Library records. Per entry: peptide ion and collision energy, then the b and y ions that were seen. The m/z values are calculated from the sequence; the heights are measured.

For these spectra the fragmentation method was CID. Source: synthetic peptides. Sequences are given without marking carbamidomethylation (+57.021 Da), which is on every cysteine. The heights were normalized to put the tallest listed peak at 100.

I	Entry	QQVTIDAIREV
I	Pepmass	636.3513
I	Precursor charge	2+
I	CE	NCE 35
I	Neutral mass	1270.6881
# m/z (Th)	I	label
247.1288	4.5	y2
257.1244	9.1	b2
294.1792	0.9	y5 2+
351.6927	0.3	y6 2+
356.1928	3.9	b3
403.2299	70.1	y3
457.2405	1.1	b4
458.7585	2.4	y8 2+
508.2928	19.4	y9 2+
513.2905	4.3	b9 2+
516.3140	24.9	y4
570.3246	7.6	b5
572.3220	7.5	y10 2+
577.8118	23.7	b10 2+
587.3511	30.8	y5
685.3515	5.1	b6
702.3781	100.0	y6
756.3887	1.6	b7
815.4622	28.5	y7
869.4727	4.8	b8
916.5098	33.9	y8
1015.5782	19.6	y9
1025.5739	5.8	b9
1154.6165	0.7	b10

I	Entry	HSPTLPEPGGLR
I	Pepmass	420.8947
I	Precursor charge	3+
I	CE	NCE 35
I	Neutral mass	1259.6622
# m/z (Th)	I	label
144.6051	0.1	y2 2+
173.1159	3.3	y3 2+
175.1190	1.2	y1
212.1030	0.1	b4 2+
225.0982	0.8	b2
250.1530	64.6	y5 2+
268.6450	1.3	b5 2+
288.2030	0.4	y2
317.1714	15.9	b6 2+
322.1510	0.4	b3
345.2245	1.8	y3
363.2007	100.0	y7 2+
381.6927	23.0	b7 2+
402.2459	8.7	y4
423.1987	0.3	b4
430.2191	1.4	b8 2+
458.7298	1.1	b9 2+
499.2987	55.3	y5
536.2827	65.9	b5
628.3413	2.8	y6
633.3355	0.1	b6
725.3940	6.0	y7
762.3781	20.0	b7

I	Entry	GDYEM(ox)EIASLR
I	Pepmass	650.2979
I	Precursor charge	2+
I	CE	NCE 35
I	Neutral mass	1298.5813
# m/z (Th)	I	label
280.1818	0.1	y5 2+
288.2030	16.7	y2
336.1190	4.1	b3
375.2350	85.5	y3
418.2207	1.4	y7 2+
446.2722	100.0	y4
465.1616	8.6	b4
482.7420	7.0	y8 2+
559.3562	32.3	y5
564.2737	66.7	y9 2+
612.1970	16.0	b5
621.7872	2.5	y10 2+
688.3988	32.6	y6
741.2396	17.6	b6
835.4342	46.0	y7
854.3237	50.9	b7
925.3608	66.6	b8
964.4768	20.8	y8
1012.3928	14.9	b9
1125.4769	13.2	b10
1127.5402	2.7	y9
1242.5671	0.1	y10

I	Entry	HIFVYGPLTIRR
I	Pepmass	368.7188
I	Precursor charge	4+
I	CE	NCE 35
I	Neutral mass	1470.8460
# m/z (Th)	I	label
111.0782	0.2	y2 3+
126.0788	0.2	b2 2+
148.7729	0.1	y3 3+
166.1137	0.7	y2 2+
175.1190	2.7	y1
182.4555	0.2	y4 3+
220.1501	0.1	y5 3+
249.1472	3.7	b4 2+
251.1503	1.2	b2
252.5011	6.3	y6 3+
271.5082	12.1	y7 3+
273.1795	0.7	y4 2+
325.8627	43.7	y8 3+
329.7216	2.0	y5 2+
330.6788	16.2	b5 2+
359.1896	38.6	b6 2+
378.2480	27.2	y6 2+
398.2187	19.4	b3
406.7587	100.0	y7 2+
407.7159	9.4	b7 2+
407.9083	9.4	y10 3+
433.2520	0.1	b11 3+
444.3041	0.3	y3
445.6030	1.0	y11 3+
464.2580	0.5	b8 2+
488.2903	74.2	y8 2+
497.2871	42.0	b4
545.3518	0.4	y4
571.3239	0.2	b10 2+
649.3744	0.1	b11 2+
658.4359	10.8	y5
660.3504	2.2	b5
717.3719	0.8	b6

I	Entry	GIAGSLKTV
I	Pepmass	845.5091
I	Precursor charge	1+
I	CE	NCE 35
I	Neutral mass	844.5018
# m/z (Th)	I	label
242.1499	0.8	b3
299.1714	2.9	b4
347.2289	6.4	y3
386.2034	5.2	b5
460.3130	3.7	y4
499.2875	22.4	b6
547.3450	2.8	y5
604.3665	7.6	y6
627.3824	35.4	b7
675.4036	15.6	y7
728.4301	100.0	b8
788.4876	0.2	y8

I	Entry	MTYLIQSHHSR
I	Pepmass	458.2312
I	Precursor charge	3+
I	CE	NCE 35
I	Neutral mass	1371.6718
# m/z (Th)	I	label
175.1190	0.4	y1
200.1086	0.1	y3 2+
233.0954	8.0	b2
262.1510	0.7	y2
268.6380	0.5	y4 2+
312.1541	1.6	y5 2+
376.1833	2.1	y6 2+
396.1588	1.7	b3
399.2099	1.1	y3
432.7254	12.4	y7 2+
487.7419	0.1	b8 2+
489.2674	9.3	y8 2+
509.2428	1.2	b4
536.2688	0.7	y4
556.2713	0.3	b9 2+
570.7991	100.0	y9 2+
599.7873	0.3	b10 2+
621.3229	61.7	y10 2+
623.3008	1.5	y5
750.3855	0.4	b6
751.3594	0.5	y6
837.4175	0.1	b7
864.4435	0.1	y7
977.5275	0.1	y8

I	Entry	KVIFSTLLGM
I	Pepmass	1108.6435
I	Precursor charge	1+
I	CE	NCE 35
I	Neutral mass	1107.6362
# m/z (Th)	I	label
320.1638	0.1	y3
341.2547	0.8	b3
433.2479	0.1	y4
488.3231	3.0	b4
534.2956	1.9	y5
575.3552	2.9	b5
621.3276	0.3	y6
676.4028	5.9	b6
768.3961	1.7	y7
789.4869	38.3	b7
881.4801	1.5	y8
902.5710	100.0	b8
959.5924	32.5	b9
980.5485	0.5	y9

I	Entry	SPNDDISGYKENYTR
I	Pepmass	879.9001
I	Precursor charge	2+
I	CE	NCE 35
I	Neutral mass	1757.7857
# m/z (Th)	I	label
276.1666	2.5	y2
299.1350	0.7	b3
414.1619	9.3	b4
439.2299	5.1	y3
487.2405	0.5	y7 2+
515.7513	1.5	y8 2+
529.1889	23.3	b5
539.2460	0.5	b10 2+
553.2729	24.9	y4
559.2673	5.2	y9 2+
615.8093	15.5	y10 2+
642.2729	8.6	b6
660.7888	0.7	b12 2+
673.3228	32.8	y11 2+
682.3155	30.1	y5
729.3050	4.0	b7
730.8362	20.2	y12 2+
742.3204	0.7	b13 2+
786.3264	1.9	b8
787.8577	52.2	y13 2+
792.8442	2.0	b14 2+
810.4105	32.3	y6
836.3841	28.8	y14 2+
949.3898	5.7	b9
973.4738	16.3	y7
1030.4952	48.2	y8
1077.4847	4.1	b10
1117.5272	100.0	y9
1206.5273	8.1	b11
1230.6113	41.0	y10
1320.5702	3.4	b12
1345.6383	19.6	y11
1460.6652	11.0	y12
1483.6335	2.3	b13
1574.7081	5.7	y13
1584.6813	3.5	b14
1671.7609	0.1	y14

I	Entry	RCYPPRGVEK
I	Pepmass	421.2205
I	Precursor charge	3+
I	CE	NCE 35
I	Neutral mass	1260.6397
# m/z (Th)	I	label
147.1128	6.6	y1
159.0732	0.2	b2 2+
188.1155	0.1	y3 2+
276.1554	0.6	y2
289.1312	0.6	b4 2+
294.6768	0.2	y5 2+
317.1390	2.2	b2
343.2032	0.9	y6 2+
375.2238	0.6	y3
391.7296	1.7	y7 2+
415.7081	11.5	b6 2+
432.2453	1.0	y4
444.2189	3.2	b7 2+
473.2613	0.9	y8 2+
480.2024	20.6	b3
493.7531	16.7	b8 2+
553.2766	1.5	y9 2+
558.2744	100.0	b9 2+
577.2551	0.4	b4
588.3464	0.6	y5
674.3079	0.2	b5
685.3992	1.3	y6
782.4519	1.0	y7
830.4090	0.1	b6
887.4305	0.1	b7
945.5153	0.3	y8
986.4989	0.1	b8

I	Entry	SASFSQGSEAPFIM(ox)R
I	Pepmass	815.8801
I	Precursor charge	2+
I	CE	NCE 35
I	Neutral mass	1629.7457
# m/z (Th)	I	label
246.1084	0.3	b3
322.1544	6.1	y2
393.1768	0.9	b4
435.2384	5.1	y3
440.2233	0.1	y7 2+
480.2089	1.8	b5
512.2501	0.2	y9 2+
576.2793	1.6	y10 2+
582.3068	2.8	y4
608.2675	4.3	b6
619.7953	4.0	y11 2+
665.2889	2.7	b7
679.3596	100.0	y5
693.3295	7.7	y12 2+
736.8456	9.2	y13 2+
750.3967	41.9	y6
752.3210	4.6	b8
772.3641	1.2	y14 2+
879.4393	14.9	y7
881.3635	11.7	b9
952.4007	31.4	b10
966.4713	11.4	y8
1023.4928	34.9	y9
1049.4534	1.6	b11
1151.5514	11.2	y10
1196.5219	4.8	b12
1238.5834	13.2	y11
1309.6060	8.3	b13
1385.6519	0.7	y12
1456.6414	3.9	b14
1472.6838	0.2	y13

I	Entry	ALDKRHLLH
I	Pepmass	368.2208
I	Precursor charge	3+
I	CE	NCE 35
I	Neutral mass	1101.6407
# m/z (Th)	I	label
156.0768	11.5	y1
185.1284	7.6	b2
260.1555	0.9	y4 2+
269.1608	1.5	y2
292.6794	0.7	b5 2+
300.1554	3.0	b3
338.2061	3.6	y5 2+
382.2449	2.2	y3
402.2536	18.5	y6 2+
417.7509	0.9	b7 2+
428.2504	0.4	b4
459.7670	100.0	y7 2+
474.2929	7.2	b8 2+
516.3091	5.4	y8 2+
519.3038	0.6	y4
584.3515	0.1	b5
675.4049	0.2	y5
721.4104	0.1	b6
803.4999	0.1	y6
834.4944	0.1	b7

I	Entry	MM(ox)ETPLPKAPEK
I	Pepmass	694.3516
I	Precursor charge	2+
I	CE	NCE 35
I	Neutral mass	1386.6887
# m/z (Th)	I	label
276.1554	2.2	y2
279.0832	15.5	b2
335.2001	0.6	y6 2+
373.2082	25.5	y3
408.1258	10.5	b3
440.2686	2.0	y8 2+
444.2453	10.4	y4
508.2512	2.9	b9 2+
509.1734	28.9	b4
555.3137	4.6	y10 2+
556.7776	1.9	b10 2+
572.3402	5.3	y5
606.2262	3.9	b5
621.2989	5.2	b11 2+
628.8314	13.0	y11 2+
669.3930	51.0	y6
719.3102	16.5	b6
782.4771	7.0	y7
816.3630	1.5	b7
879.5298	100.0	y8
944.4580	3.9	b8
980.5775	22.9	y9
1015.4951	26.1	b9
1109.6201	26.0	y10
1112.5479	1.6	b10
1241.5905	8.0	b11
1256.6555	0.9	y11

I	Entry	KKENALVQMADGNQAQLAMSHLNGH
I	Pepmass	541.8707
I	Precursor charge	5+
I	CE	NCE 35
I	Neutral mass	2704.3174
# m/z (Th)	I	label
156.0768	2.8	y1
164.0742	0.2	y3 2+
167.4324	0.6	b4 3+
191.1115	0.2	b5 3+
193.0996	0.1	y5 3+
213.0982	2.3	y2
220.6162	0.2	y4 2+
222.1102	0.3	y6 3+
250.6450	0.3	b4 2+
257.1972	1.0	b2
286.1635	1.0	b5 2+
289.1457	2.1	y5 2+
289.4694	2.1	y8 3+
304.5151	1.6	b8 3+
327.1411	5.8	y3
327.1641	5.8	y9 3+
332.6617	3.9	y6 2+
342.7056	5.8	b6 2+
348.1953	1.9	b9 3+
369.8503	10.1	y10 3+
371.8744	16.9	b10 3+
386.2398	1.5	b3
392.2398	12.9	b7 2+
393.5294	12.3	y11 3+
398.1819	18.8	y7 2+
410.2167	3.2	b11 3+
429.2238	4.9	b12 3+
433.7005	38.7	y8 2+
436.2155	13.3	y12 3+
440.2252	6.5	y4
456.2691	27.4	b8 2+
467.2381	16.5	b13 3+
474.2299	7.6	y13 3+
493.2370	11.2	y14 3+
521.7893	36.4	b9 2+
531.5793	16.7	y15 3+
533.6033	28.3	b15 3+
557.3079	24.7	b10 2+
571.3198	8.3	b5
576.2896	24.0	b16 3+
577.2841	10.6	y5
589.7904	100.0	y11 2+
613.9843	9.6	b17 3+
614.8214	41.8	b11 2+
637.6633	7.4	b18 3+
641.6247	8.4	y18 3+
643.3321	9.0	b12 2+
653.8197	10.3	y12 2+
664.3162	14.5	y6
681.3434	4.5	b19 3+
684.4039	12.4	b6
700.3536	26.7	b13 2+
710.3541	7.9	b20 3+
710.8411	9.0	y13 2+
712.3422	6.9	y20 3+
739.3519	13.3	y14 2+
764.3828	86.5	b14 2+
783.4723	5.8	b7
793.7351	0.5	b22 3+
795.3566	7.4	y7
796.8654	23.4	y15 2+
799.9014	8.8	b15 2+
817.0497	1.7	y23 3+
832.3839	6.4	y16 2+
859.7480	0.6	y24 3+
863.9307	12.4	b16 2+
866.3937	4.7	y8
897.9042	1.2	y17 2+
911.5309	1.5	b8
920.4727	0.6	b17 2+
979.4778	0.6	y9
1011.4677	0.1	y19 2+
1021.5115	0.1	b19 2+
1042.5714	0.3	b9
1103.5282	0.1	y21 2+
1107.5364	0.2	y10
1113.6085	0.1	b10
1160.5497	0.1	y22 2+
1178.5735	0.1	y11
1228.6354	0.1	b11
1275.6312	0.1	b24 2+
1285.6569	0.2	b12
1527.7584	0.1	b14

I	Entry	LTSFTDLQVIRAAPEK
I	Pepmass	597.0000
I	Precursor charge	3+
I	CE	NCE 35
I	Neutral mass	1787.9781
# m/z (Th)	I	label
187.1077	2.0	y3 2+
215.1390	4.4	b2
258.1448	0.1	y5 2+
276.1554	0.1	y2
302.1711	0.1	b3
336.1954	0.4	y6 2+
373.2082	0.7	y3
392.7374	0.6	y7 2+
442.2716	0.8	y8 2+
449.2395	0.7	b4
506.3009	1.1	y9 2+
515.2824	0.5	y5
550.2871	0.6	b5
562.8430	2.8	y10 2+
620.3564	4.1	y11 2+
637.8588	0.2	b11 2+
665.3141	0.5	b6
670.8802	9.2	y12 2+
671.3835	5.8	y6
708.8959	0.3	b13 2+
744.4145	11.3	y13 2+
757.4223	0.5	b14 2+
784.4676	0.1	y7
787.9305	100.0	y14 2+
821.9436	0.6	b15 2+
838.4543	10.6	y15 2+
883.5359	0.2	y8
906.4567	0.1	b8
1005.5251	0.1	b9
1118.6093	0.1	b10
1239.7056	0.1	y11
1416.7845	0.1	b13